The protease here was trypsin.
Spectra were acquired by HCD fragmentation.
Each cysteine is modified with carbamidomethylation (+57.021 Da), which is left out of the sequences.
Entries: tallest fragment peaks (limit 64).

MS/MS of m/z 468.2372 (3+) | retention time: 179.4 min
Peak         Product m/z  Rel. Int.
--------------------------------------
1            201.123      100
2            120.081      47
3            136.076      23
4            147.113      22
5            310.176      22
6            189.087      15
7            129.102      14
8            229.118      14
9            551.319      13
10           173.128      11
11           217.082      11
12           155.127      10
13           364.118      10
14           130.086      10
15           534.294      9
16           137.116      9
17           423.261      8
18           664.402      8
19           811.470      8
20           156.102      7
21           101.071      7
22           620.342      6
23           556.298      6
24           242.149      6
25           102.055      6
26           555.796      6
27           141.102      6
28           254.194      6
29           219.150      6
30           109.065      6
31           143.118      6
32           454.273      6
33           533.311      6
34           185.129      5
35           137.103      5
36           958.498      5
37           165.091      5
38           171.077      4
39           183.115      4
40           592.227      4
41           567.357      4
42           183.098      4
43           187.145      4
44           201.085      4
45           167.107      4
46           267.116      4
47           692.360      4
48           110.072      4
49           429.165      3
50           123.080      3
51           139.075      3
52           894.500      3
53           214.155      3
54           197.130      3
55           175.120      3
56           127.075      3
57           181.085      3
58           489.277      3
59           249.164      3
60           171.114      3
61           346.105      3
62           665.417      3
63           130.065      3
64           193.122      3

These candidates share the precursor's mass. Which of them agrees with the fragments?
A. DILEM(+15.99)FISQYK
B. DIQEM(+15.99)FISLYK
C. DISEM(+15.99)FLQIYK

(C)

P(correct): 0.99
Ion assignments:
ion	m/z
immonium Q	101.071
immonium E	102.055
immonium F	120.081
y1-H2O	129.102
y1-NH3	130.086
immonium Y	136.076
y1	147.113
int. SE-CO	189.087
a2	201.123
int. LQ-CO	214.155
int. SE	217.082
b2	229.118
int. LQ	242.149
y2	310.176
int. SEM(+15.99)-H2O	346.105
int. SEM(+15.99)	364.118
y3	423.261
y4-H2O	533.311
y4-NH3	534.294
y4	551.319
b5	592.227
y5	664.402
y6	811.470
y7	958.498